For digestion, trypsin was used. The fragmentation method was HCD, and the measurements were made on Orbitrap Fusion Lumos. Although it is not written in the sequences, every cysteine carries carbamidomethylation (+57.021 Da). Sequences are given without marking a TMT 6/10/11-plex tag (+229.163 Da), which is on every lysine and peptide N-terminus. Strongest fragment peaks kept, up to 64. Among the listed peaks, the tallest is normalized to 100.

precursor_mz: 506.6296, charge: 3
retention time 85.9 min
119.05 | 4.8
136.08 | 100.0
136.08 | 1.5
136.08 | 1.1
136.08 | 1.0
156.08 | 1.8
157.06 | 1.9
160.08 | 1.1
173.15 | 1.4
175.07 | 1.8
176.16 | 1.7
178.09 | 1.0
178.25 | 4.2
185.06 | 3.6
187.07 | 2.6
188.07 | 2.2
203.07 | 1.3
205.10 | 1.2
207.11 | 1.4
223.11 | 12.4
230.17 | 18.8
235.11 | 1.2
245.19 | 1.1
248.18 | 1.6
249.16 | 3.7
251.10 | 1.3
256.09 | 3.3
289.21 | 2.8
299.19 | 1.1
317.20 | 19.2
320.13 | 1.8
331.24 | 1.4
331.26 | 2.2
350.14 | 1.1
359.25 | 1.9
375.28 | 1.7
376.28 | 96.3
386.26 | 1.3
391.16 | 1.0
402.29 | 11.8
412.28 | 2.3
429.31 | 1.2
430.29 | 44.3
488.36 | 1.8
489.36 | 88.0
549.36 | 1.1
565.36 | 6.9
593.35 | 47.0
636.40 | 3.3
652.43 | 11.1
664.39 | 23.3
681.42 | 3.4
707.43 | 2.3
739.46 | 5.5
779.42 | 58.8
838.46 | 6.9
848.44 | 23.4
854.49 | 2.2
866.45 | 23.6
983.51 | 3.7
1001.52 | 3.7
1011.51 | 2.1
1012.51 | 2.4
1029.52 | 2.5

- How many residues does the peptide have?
  Residue count: 9.

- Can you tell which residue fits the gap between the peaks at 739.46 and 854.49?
  The interval measures 115.03 and matches aspartate (D), residue mass 115.03.

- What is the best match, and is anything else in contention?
  SIYADSYLK (confidence 99%)

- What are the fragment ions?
  376.28: y1; 489.36: y2; 245.19: y2^2; 652.43: y3; 739.46: y4; 854.49: y5; 317.20: b1; 430.29: b2; 593.35: b3; 664.39: b4; 779.42: b5; 866.45: b6; 1029.52: b7; 359.25: y1-17; 412.28: b2-18; 848.44: b6-18; 1011.51: b7-18; 289.21: a1; 402.29: a2; 565.36: a3; 636.40: a4; 838.46: a6; 1001.52: a7; 175.07: internal DS-28; 185.06: internal DS-18; 187.07: internal AD; 203.07: internal DS; 207.11: internal YA-28; 223.11: internal SY-28; 235.11: internal YA; 251.10: internal SY; 350.14: internal YAD; 136.08: immonium Y; 230.17: intact tag; 1012.51: b7-18 isotope

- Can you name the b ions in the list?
  b1, b2, b3, b4, b5, b6 and b7.

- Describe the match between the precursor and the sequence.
  Against the calculated m/z of 506.6254, the error is +8.3 ppm.